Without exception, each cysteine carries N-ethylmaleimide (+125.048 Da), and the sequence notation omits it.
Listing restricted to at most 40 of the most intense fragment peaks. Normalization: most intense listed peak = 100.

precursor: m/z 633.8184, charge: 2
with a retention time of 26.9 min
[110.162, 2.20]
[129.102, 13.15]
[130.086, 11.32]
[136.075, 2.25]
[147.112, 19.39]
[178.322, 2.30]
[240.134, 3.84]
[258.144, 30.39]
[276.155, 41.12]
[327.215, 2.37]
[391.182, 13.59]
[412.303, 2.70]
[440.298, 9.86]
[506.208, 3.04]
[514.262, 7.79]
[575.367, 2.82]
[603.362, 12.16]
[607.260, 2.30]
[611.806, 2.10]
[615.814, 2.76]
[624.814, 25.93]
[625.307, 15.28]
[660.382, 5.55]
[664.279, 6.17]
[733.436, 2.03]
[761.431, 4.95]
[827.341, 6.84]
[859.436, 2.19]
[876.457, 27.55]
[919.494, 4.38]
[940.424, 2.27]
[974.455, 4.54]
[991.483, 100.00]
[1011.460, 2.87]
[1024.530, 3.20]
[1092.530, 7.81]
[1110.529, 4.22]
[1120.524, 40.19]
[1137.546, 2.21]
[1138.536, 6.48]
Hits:
  RVALYGTDDEK - 99%
Modified residues: none; Intensity explained: 92%; Bonds covered: 10 of 10; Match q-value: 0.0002; Residues whose order the peaks leave open: none
Annotated peaks:
[110.162, 2.20] "?"
[129.102, 13.15] "y1-18"
[130.086, 11.32] "y1-17"
[136.075, 2.25] "immonium Y"
[147.112, 19.39] "y1"
[178.322, 2.30] "?"
[240.134, 3.84] "?"
[258.144, 30.39] "y2-18"
[276.155, 41.12] "y2"
[327.215, 2.37] "b3"
[391.182, 13.59] "y3"
[412.303, 2.70] "a4"
[440.298, 9.86] "b4"
[506.208, 3.04] "y4"
[514.262, 7.79] "?"
[575.367, 2.82] "a5"
[603.362, 12.16] "b5"
[607.260, 2.30] "y5"
[611.806, 2.10] "?"
[615.814, 2.76] "?"
[624.814, 25.93] "prec-18^2+"
[625.307, 15.28] "prec-17^2+"
[660.382, 5.55] "b6"
[664.279, 6.17] "y6"
[733.436, 2.03] "a7"
[761.431, 4.95] "b7"
[827.341, 6.84] "y7"
[859.436, 2.19] "b8-17"
[876.457, 27.55] "b8"
[919.494, 4.38] "?"
[940.424, 2.27] "y8"
[974.455, 4.54] "b9-17"
[991.483, 100.00] "b9"
[1011.460, 2.87] "y9"
[1024.530, 3.20] "?"
[1092.530, 7.81] "y10-18"
[1110.529, 4.22] "y10"
[1120.524, 40.19] "b10"
[1137.546, 2.21] "?"
[1138.536, 6.48] "?"

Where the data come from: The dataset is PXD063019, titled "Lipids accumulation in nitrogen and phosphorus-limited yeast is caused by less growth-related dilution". Species listed for the study: Yarrowia lipolytica and Rhodotorula toruloides. Conditions of this sample: strain: IFO0880; material: cells; method: label-free data-dependent acquisition, Orbitrap Fusion Lumos. Enzymatic digestion was performed using trypsin. Fragmented using HCD.